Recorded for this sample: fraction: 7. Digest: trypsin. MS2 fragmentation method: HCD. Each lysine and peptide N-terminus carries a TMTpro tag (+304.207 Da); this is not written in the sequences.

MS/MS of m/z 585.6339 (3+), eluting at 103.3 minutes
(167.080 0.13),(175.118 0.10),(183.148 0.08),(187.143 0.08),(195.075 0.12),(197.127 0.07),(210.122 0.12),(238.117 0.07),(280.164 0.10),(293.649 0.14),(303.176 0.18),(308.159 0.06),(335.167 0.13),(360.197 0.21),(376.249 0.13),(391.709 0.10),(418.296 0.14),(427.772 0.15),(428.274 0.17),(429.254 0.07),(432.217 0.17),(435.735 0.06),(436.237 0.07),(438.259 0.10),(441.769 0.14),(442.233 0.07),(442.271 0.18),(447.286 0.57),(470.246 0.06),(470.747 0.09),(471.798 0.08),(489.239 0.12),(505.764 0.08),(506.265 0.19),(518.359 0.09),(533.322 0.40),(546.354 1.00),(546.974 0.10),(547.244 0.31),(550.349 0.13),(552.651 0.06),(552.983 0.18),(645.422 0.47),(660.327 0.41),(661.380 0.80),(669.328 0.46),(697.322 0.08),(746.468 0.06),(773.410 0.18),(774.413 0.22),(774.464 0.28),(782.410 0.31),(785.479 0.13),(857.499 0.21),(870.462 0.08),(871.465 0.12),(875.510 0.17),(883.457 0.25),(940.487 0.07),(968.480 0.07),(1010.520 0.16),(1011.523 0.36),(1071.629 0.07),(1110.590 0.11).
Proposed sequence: LDQLTIT[Phospho]PEAGGR
Confidence in the match: high, 98%
Competing matches: none
PTMs: phosphorylation on T7 | Formula: C66[13C]7H125N18[15N]2O27P | Calculated mass: 1753.8936 Da | Cleavages seen: 9 of 12
Ion assignments:
(167.080 0.13) [n/a],(175.118 0.10) [y1],(183.148 0.08) [n/a],(187.143 0.08) [n/a],(195.075 0.12) [n/a],(197.127 0.07) [n/a],(210.122 0.12) [n/a],(238.117 0.07) [n/a],(280.164 0.10) [n/a],(293.649 0.14) [y6²⁺],(303.176 0.18) [n/a],(308.159 0.06) [n/a],(335.167 0.13) [y7-H3PO4²⁺],(360.197 0.21) [y4],(376.249 0.13) [n/a],(391.709 0.10) [y8-H3PO4²⁺],(418.296 0.14) [b1],(427.772 0.15) [n/a],(428.274 0.17) [n/a],(429.254 0.07) [n/a],(432.217 0.17) [n/a],(435.735 0.06) [n/a],(436.237 0.07) [n/a],(438.259 0.10) [n/a],(441.769 0.14) [n/a],(442.233 0.07) [y9-H3PO4²⁺],(442.271 0.18) [n/a],(447.286 0.57) [n/a],(470.246 0.06) [n/a],(470.747 0.09) [n/a],(471.798 0.08) [n/a],(489.239 0.12) [y5],(505.764 0.08) [n/a],(506.265 0.19) [n/a],(518.359 0.09) [n/a],(533.322 0.40) [b2],(546.354 1.00) [n/a],(546.974 0.10) [n/a],(547.244 0.31) [n/a],(550.349 0.13) [n/a],(552.651 0.06) [n/a],(552.983 0.18) [n/a],(645.422 0.47) [n/a],(660.327 0.41) [n/a],(661.380 0.80) [b3],(669.328 0.46) [y7-H3PO4],(697.322 0.08) [n/a],(746.468 0.06) [a4],(773.410 0.18) [n/a],(774.413 0.22) [n/a],(774.464 0.28) [b4],(782.410 0.31) [y8-H3PO4],(785.479 0.13) [n/a],(857.499 0.21) [b5-H2O],(870.462 0.08) [n/a],(871.465 0.12) [n/a],(875.510 0.17) [b5],(883.457 0.25) [y9-H3PO4],(940.487 0.07) [n/a],(968.480 0.07) [n/a],(1010.520 0.16) [n/a],(1011.523 0.36) [n/a],(1071.629 0.07) [b7-H3PO4],(1110.590 0.11) [n/a].